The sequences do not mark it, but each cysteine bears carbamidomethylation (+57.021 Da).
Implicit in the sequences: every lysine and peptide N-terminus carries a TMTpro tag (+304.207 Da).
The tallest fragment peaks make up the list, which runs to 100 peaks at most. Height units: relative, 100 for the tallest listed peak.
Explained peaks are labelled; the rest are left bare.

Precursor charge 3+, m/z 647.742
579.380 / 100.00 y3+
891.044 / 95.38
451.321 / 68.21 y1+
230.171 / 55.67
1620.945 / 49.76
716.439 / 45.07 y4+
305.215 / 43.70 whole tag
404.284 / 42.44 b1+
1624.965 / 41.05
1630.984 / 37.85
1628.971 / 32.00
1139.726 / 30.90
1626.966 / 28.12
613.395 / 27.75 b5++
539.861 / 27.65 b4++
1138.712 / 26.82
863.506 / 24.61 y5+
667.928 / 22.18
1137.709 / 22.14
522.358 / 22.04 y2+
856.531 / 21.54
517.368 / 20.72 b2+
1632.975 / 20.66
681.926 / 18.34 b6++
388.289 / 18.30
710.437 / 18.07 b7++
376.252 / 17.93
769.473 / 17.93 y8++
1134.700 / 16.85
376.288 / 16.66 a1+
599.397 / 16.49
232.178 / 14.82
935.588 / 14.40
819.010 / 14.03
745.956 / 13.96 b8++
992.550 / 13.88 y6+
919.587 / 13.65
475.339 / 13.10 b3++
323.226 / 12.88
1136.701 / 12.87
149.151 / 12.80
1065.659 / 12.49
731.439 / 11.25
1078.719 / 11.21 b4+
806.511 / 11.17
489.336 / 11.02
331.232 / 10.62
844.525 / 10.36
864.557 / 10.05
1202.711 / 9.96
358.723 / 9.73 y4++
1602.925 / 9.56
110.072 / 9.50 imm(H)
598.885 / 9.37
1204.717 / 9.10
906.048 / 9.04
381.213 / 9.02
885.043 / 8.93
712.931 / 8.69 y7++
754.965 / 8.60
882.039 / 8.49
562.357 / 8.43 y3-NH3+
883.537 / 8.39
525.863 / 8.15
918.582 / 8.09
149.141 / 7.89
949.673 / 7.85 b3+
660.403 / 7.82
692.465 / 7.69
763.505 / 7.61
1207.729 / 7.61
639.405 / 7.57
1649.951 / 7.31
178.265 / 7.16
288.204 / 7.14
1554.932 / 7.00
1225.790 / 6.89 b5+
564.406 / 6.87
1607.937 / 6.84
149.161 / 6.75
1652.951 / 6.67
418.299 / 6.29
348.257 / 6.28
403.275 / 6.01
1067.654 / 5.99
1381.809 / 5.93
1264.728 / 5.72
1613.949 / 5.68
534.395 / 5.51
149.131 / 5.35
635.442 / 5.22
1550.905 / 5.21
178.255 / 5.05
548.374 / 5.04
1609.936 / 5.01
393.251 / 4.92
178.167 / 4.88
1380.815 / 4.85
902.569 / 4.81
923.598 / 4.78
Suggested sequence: VLKEFHGAK, high, 99%
Chemical formula: C72[13C]21H152N16[15N]6O21; Monoisotopic mass: 1940.2029 Da; Explained intensity: 37%; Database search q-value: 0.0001; From protein: Glutamine amidotransferase-like class 1 domain-containing protein 3, mitochondrial (Gatd3, Q9D172); Position in protein: 160-168; Species: Mus musculus; Order not shown by the fragments: none

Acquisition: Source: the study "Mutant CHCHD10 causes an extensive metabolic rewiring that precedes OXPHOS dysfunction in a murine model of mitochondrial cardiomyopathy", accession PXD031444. Sample: Mus musculus. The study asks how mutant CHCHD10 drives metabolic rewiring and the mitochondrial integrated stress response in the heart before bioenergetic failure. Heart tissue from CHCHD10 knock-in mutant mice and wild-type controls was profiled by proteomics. Heart tissue was minced, homogenized and lysed in 9 M urea, 50 mM Tris pH 8 with phosphatase and protease inhibitors. LC-MS/MS was run on an Orbitrap Fusion Lumos. Sample conditions: material: heart. Digestion: trypsin. Spectra from Orbitrap Fusion Lumos, fragmentation method HCD.